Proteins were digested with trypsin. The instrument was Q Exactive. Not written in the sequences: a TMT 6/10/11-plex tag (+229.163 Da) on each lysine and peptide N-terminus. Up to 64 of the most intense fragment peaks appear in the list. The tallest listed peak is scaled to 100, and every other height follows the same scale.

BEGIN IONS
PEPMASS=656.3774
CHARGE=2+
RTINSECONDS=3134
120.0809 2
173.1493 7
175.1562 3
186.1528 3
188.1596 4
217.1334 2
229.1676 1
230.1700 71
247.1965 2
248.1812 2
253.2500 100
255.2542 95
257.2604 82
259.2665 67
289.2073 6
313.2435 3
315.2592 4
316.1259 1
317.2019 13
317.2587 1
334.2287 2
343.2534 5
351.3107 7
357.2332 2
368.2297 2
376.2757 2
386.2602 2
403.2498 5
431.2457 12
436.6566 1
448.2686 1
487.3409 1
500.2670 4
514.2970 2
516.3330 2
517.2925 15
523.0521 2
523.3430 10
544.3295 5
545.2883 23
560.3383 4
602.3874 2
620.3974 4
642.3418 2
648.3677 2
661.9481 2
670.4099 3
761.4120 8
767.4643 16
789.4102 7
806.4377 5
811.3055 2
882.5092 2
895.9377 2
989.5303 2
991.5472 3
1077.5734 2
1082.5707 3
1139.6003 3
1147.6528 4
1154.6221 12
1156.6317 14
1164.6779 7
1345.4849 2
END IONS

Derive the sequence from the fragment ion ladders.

The precursor, m/z 656.3774 with charge state 2+, has neutral mass 1310.740 Da.

The y series goes from the C-terminus, and its starting value is water plus a proton (19.018):
y2 523.3430: +504.3252 = a gap that may be F + K(+229.16) (this step gives no order)
y3 670.4099: +147.0669 = F
y4 767.4643: +97.0544 = P
How far from the last y ion to MH+? 544.28 = a gap that may be E + W, after taking off the terminal +229.16 (this step gives no order)

The b ions, taken from the N-terminus, build up from a proton (1.007):
b1 317.2019: +316.1946 = S with the terminal +229.16
b2 431.2457: +114.0438 = N
b3 545.2883: +114.0426 = N
b4 642.3418: +97.0535 = P
b5 789.4102: +147.0684 = F
Delta mass, final b ion to full peptide (MH+ minus water): 504.33 = a gap that may be F + K(+229.16) (this step gives no order)

These steps get as far as SNNPF(504.3252 Da), leaving the gaps open.

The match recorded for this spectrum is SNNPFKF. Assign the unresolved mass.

504.3252 = K(+229.16)F (calculated 504.326)
The peptide's calculated mass is 1310.739 Da.

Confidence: 95%
Fragment annotation:
120.08  Imm-F
230.17  whole tag
289.21  a1
317.20  b1
403.25  a2
431.25  b2
517.29  a3
523.34  y2
545.29  b3
642.34  b4
670.41  y3
761.41  a5
767.46  y4
789.41  b5